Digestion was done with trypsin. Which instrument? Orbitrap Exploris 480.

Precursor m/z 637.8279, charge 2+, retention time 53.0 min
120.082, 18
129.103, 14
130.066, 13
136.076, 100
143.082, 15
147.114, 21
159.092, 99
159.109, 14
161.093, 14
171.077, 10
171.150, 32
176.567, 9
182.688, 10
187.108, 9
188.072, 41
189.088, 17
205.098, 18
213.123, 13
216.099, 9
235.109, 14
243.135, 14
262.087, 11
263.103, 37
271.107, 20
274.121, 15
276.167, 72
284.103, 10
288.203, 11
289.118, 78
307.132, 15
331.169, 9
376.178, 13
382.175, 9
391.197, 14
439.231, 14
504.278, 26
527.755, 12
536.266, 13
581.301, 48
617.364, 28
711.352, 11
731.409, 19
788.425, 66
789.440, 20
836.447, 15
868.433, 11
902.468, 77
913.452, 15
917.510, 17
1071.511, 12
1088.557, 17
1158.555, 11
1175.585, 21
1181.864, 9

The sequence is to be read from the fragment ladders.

At charge 2+, a precursor m/z of 637.8279 gives a neutral mass of 1273.641 Da.

The y ions, taken from the C-terminus, build up from water plus a proton (19.018):
y2 276.167: +257.149 = a gap that could be E + K, or R + T
y3 391.197: +115.030 = D
y4 504.278: +113.081 = L/I
y5 617.364: +113.086 = L/I
y6 731.409: +114.045 = N
y7 788.425: +57.016 = G
y8 902.468: +114.043 = N
y9 1088.557: +186.089 = W
y10 1175.585: +87.028 = S
MH+ minus the last y ion: 99.06 = V

Putting the steps together: VSWNGNLLD[257.149 Da]. This is not a full sequence. L stands for leucine or isoleucine, which have the same mass.

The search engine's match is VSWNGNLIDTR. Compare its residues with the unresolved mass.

Gap 257.149 -> TR (257.149)
Peptide mass: 1273.641 Da (calculated).

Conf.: 99%
Ions assigned:
- imm(W), 159.09
- b2, 187.11
- y2, 276.17
- y3, 391.20
- y4, 504.28
- y9-17^2, 536.27
- y5, 617.36
- y6, 731.41
- y7, 788.43
- y8, 902.47
- y9-17, 1071.51
- y9, 1088.56
- y10-17, 1158.56
- y10, 1175.59